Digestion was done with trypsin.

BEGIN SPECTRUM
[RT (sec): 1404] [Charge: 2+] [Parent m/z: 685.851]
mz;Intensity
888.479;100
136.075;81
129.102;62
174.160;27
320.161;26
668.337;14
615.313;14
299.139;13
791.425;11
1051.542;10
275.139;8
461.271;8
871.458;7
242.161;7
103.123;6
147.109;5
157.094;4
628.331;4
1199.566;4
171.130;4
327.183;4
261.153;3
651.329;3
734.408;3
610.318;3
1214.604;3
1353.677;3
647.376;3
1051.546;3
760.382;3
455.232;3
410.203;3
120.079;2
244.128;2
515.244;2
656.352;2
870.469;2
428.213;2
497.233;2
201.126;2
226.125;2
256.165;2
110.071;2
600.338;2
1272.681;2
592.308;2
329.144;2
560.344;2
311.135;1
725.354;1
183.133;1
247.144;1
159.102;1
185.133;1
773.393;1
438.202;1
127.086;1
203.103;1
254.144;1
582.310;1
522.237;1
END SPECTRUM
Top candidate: GVYYPGSSVSLNK
How sure: very high
Could also be: nothing close
Calculated mass: 1369.6878 Da; Share of listed intensity explained: 66%; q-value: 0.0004; Peptide ends: one end was not made by the enzyme
Peak annotations: y9 = 888.479 | Imm-Y = 136.075 | a2 = 129.102 | b3 = 320.161 | y8 = 791.425 | y10 = 1051.542 | y4 = 461.271 | y9-NH3 = 871.458 | y2 = 261.153 | y7 = 734.408 | y11 = 1214.604 | y6 = 647.376 | y2-NH3 = 244.128 | internal PGSSVS = 515.244 | y9-H2O = 870.469 | internal PGSSV = 428.213 | internal PGSS = 329.144 | y5 = 560.344